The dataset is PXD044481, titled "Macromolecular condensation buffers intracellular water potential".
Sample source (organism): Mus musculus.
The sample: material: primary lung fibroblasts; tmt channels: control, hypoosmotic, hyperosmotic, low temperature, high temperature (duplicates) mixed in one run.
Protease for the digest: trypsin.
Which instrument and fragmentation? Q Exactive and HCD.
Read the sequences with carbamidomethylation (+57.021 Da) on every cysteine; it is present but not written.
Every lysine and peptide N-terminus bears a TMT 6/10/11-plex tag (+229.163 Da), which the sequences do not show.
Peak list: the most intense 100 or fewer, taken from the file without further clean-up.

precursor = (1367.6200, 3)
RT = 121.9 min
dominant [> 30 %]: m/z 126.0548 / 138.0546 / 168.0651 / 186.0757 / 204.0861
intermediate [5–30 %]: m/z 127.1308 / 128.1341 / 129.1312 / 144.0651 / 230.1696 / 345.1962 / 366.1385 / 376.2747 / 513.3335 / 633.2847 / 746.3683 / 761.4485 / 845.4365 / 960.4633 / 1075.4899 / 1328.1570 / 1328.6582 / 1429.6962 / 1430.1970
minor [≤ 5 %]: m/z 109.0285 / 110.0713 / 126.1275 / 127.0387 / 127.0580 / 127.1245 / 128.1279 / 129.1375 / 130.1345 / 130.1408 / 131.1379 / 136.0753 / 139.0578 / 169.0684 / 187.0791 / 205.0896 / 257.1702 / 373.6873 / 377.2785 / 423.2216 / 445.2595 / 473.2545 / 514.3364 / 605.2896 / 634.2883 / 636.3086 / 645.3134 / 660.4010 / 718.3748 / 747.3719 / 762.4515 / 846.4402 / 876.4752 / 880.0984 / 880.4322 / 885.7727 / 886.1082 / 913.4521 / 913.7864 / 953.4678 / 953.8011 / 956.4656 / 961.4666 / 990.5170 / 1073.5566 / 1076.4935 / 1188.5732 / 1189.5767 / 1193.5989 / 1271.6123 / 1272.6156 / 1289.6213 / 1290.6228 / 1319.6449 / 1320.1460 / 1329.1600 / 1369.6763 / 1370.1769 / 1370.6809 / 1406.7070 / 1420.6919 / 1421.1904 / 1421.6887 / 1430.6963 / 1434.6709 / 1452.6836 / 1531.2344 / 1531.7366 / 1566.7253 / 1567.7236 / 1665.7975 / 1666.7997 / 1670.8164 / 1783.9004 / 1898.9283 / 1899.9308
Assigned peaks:
* 110.0713 = imm(H)
* 126.1275 = reporter
* 127.1245 = reporter
* 127.1308 = reporter
* 128.1279 = reporter
* 128.1341 = reporter
* 129.1312 = reporter
* 129.1375 = reporter
* 130.1345 = reporter
* 130.1408 = reporter
* 131.1379 = reporter
* 136.0753 = imm(Y)
* 138.0546 = ox HexNAc fragment
* 139.0578 = ox HexNAc fragment 13C
* 144.0651 = ox HexNAc fragment
* 168.0651 = ox HexNAc-2H2O
* 169.0684 = ox HexNAc-2H2O 13C
* 186.0757 = ox HexNAc-H2O
* 187.0791 = ox HexNAc-H2O 13C
* 204.0861 = ox HexNAc
* 205.0896 = ox HexNAc 13C
* 230.1696 = intact tag
* 257.1702 = y2 2+
* 345.1962 = b1
* 366.1385 = ox HexHexNAc
* 376.2747 = y1
* 377.2785 = y1 13C
* 445.2595 = a2
* 473.2545 = b2
* 513.3335 = y2
* 514.3364 = y2 13C
* 605.2896 = a3
* 633.2847 = b3
* 634.2883 = b3 13C
* 660.4010 = y3
* 718.3748 = a4
* 746.3683 = b4
* 747.3719 = b4 13C
* 761.4485 = y4
* 762.4515 = y4 13C
* 845.4365 = b5
* 846.4402 = b5 13C
* 876.4752 = y5
* 885.7727 = Y0 3+
* 886.1082 = Y0 3+ 13C
* 953.4678 = Y1 3+
* 953.8011 = Y1 3+ 13C
* 960.4633 = b6
* 961.4666 = b6 13C
* 990.5170 = y6
* 1075.4899 = b7
* 1076.4935 = b7 13C
* 1188.5732 = b8
* 1189.5767 = b8 13C
* 1271.6123 = b9-H2O
* 1272.6156 = b9-H2O 13C
* 1289.6213 = b9
* 1290.6228 = b9 13C
* 1328.1570 = Y0 2+
* 1328.6582 = Y0 2+ 13C
* 1329.1600 = Y0 2+ 13C2
* 1429.6962 = Y1 2+
* 1430.1970 = Y1 2+ 13C
* 1430.6963 = Y1 2+ 13C2
* 1434.6709 = b10-H2O
* 1452.6836 = b10
* 1531.2344 = Y2 2+
* 1531.7366 = Y2 2+ 13C
* 1566.7253 = b11
* 1567.7236 = b11 13C
* 1665.7975 = b12
* 1666.7997 = b12 13C
Proposed peptides:
1. DQCIVDDITYNVNDTFHK with an N-glycan of about 1445 Da, composition not settled, taking the precursor as the M+1 isotope peak (probable, 90%)